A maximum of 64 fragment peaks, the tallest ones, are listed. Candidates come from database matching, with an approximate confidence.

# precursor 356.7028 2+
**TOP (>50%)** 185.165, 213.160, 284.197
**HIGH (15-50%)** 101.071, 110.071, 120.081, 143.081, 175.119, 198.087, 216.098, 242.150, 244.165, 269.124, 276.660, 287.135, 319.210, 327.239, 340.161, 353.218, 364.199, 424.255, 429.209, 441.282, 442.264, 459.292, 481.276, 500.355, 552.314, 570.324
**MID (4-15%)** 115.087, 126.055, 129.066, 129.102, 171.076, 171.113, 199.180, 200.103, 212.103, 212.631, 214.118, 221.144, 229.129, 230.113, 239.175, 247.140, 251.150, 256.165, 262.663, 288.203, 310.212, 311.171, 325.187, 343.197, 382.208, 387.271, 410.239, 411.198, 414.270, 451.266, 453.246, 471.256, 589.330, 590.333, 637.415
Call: AVPGGSPK 90%
Modified residues: none; Chemical formula: C31H53N9O10; Monoisotopic mass: 711.3915 Da; Mass error: -0.7 ppm; Backbone bonds with an ion: 4 of 7; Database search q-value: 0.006; Protein's organism: Homo sapiens; Neutral mass: 711.391 Da
Peak annotations:
244.165  y2 +PK
171.113  b2 +AV
325.187  b4 +PG
382.208  b5 +G
129.102  y1-H2O
214.118  y5-H2O(2+)
364.199  b5-H2O

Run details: The study's record names Homo sapiens and Mycobacterium tuberculosis H37Rv. Recorded for this sample: material: exhaled breath condensate; extract: total protein, trypsin digest. The digesting enzyme was trypsin. The data come from Q Exactive HF-X.